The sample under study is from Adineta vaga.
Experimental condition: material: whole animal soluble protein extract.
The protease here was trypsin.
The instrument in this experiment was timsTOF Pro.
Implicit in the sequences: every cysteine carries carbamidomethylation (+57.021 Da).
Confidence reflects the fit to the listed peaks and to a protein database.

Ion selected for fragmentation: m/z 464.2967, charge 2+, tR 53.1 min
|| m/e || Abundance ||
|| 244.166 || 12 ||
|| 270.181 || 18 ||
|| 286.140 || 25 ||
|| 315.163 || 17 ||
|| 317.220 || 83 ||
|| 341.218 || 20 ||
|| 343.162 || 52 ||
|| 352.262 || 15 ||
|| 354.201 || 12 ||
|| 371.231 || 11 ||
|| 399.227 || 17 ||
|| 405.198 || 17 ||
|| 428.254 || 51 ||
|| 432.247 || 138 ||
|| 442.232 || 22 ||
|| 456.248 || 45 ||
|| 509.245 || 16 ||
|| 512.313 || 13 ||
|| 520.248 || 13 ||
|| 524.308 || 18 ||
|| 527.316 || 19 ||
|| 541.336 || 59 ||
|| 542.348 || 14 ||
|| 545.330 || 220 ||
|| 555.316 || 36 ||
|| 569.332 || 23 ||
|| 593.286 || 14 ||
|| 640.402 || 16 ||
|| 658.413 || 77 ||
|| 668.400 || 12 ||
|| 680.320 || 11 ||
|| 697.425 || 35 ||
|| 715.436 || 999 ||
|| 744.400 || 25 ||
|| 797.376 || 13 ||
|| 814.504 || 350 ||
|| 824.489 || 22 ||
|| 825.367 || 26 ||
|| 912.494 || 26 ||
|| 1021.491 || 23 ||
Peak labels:
317.220 → y3 +GLK
432.247 → y4 +D
545.330 → y5 +I
658.413 → y6 +I
715.436 → y7 +G
814.504 → y8 +V
270.181 → b3 +IVG
668.400 → b7
527.316 → y5-H2O
640.402 → y6-H2O
697.425 → y7-H2O
286.140 → internal IDG
399.227 → internal GIID
Peptide call: IVGIIDGLK
Match confidence: 0.50
Also possible: IVGLIDGLK (0.50)